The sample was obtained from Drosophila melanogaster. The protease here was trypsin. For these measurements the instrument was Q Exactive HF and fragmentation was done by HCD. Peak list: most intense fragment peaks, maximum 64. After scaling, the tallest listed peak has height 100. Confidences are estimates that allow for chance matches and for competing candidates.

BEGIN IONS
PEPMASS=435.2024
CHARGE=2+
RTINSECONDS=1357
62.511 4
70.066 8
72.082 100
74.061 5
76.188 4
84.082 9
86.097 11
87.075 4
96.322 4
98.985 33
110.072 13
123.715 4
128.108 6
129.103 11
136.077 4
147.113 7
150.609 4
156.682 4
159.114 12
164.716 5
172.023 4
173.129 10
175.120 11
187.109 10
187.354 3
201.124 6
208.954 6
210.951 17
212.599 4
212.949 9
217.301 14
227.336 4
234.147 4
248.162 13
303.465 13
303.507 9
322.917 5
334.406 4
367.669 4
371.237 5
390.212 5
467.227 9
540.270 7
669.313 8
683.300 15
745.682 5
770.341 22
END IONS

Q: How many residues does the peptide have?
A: A total of 7 residues.

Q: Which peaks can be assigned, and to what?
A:
V immonium	72.082
Y immonium	136.077
a2	159.114
y1	175.120
b2	187.109
y3	467.227
y5	683.300
y6	770.341

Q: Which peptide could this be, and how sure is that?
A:
* VSSEYER, fairly confident

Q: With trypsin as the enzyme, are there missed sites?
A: Zero missed sites.